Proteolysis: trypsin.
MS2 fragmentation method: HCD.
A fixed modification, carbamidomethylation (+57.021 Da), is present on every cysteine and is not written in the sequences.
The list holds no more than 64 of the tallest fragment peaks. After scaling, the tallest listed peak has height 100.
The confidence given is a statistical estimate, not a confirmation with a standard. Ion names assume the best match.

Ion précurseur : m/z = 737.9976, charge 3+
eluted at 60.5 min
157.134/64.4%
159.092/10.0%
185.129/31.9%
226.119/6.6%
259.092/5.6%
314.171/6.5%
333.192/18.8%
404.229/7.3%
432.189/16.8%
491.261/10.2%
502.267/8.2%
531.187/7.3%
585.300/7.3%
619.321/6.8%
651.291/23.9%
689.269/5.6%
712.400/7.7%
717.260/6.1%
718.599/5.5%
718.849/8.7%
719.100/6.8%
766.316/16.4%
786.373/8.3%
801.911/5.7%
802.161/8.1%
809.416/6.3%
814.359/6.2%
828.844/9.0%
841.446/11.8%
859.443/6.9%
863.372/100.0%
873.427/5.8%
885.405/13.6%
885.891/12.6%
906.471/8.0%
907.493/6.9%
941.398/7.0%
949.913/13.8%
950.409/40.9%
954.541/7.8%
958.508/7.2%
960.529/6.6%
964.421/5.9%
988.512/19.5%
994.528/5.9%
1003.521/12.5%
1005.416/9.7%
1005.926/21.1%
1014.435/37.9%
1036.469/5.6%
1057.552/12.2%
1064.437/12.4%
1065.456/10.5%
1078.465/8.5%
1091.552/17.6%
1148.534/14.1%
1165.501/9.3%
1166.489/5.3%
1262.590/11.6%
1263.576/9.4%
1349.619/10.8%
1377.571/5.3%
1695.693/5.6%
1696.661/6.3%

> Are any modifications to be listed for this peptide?
No.

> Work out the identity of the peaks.
ion	m/z
y_2	333.192
y_3	404.229
y_4	491.261
y_5	651.291
y_6	766.316
y_7	863.372
y_7(2+)	432.189
y_8	950.409
y_9	1064.437
y_13(2+)	828.844
y_15(2+)	949.913
y_16(2+)	1014.435
b_2	185.129
b_3	314.171
b_6	712.400
b_7	841.446
b_8	988.512
b_9	1148.534
b_10	1262.590
b_11	1349.619
y_15-NH3(2+)	941.398
y_16-H2O(2+)	1005.416
y_16-NH3(2+)	1005.926
a_2	157.134
internal EE	259.092
internal PDCSA	531.187
Imm-W	159.092

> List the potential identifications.
ALEELREFCNSPDCSAWK
Match confidence: almost certain, 99%

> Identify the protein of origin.
Nuclear envelope integral membrane protein 1 (NEMP1, O14524), residues 358 to 375.